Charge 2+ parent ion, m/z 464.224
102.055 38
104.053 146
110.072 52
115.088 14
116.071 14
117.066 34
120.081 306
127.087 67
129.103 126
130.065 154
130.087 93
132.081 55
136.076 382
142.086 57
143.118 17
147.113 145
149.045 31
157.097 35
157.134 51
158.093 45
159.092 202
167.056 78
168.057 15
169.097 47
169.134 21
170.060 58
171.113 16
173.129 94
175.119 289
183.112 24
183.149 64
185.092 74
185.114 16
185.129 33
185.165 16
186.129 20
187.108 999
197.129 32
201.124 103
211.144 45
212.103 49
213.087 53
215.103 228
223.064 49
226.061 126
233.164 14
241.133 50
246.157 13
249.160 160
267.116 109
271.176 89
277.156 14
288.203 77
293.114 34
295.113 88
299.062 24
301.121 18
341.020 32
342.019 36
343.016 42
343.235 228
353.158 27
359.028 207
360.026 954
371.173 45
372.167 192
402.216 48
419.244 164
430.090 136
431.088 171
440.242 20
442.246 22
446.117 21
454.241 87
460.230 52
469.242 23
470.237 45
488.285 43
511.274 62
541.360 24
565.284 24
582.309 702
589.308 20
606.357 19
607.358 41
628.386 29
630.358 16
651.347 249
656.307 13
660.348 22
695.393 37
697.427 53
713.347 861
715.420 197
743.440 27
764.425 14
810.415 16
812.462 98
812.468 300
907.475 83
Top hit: DVMYMLR (confident)
Modifications: none
Elemental formula: C40H66N10O11S2
Calculated mass: 926.4354 Da
Explained intensity: 38%
Cleavages seen: 5 of 6
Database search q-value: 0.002
Observed mass: 926.433 Da
Residues the ladder does not order: D1-V2
Labelled peaks: M immonium 104.05 | Y immonium 136.08 | y1-NH3+ 158.09 | y1+ 175.12 | a2+ 187.11 | b2+ 215.10 | y2-NH3+ 271.18 | y2+ 288.20 | y3-NH3+ 402.22 | y3+ 419.24 | y4-NH3+ 565.28 | y4+ 582.31 | y5+ 713.35

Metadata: The sample was prepared from Trypanosoma brucei. Peptides were produced with trypsin as the protease. The mass spectrometer was Q Exactive. Fragments with a clear isotope pattern were recalculated as singly charged ions.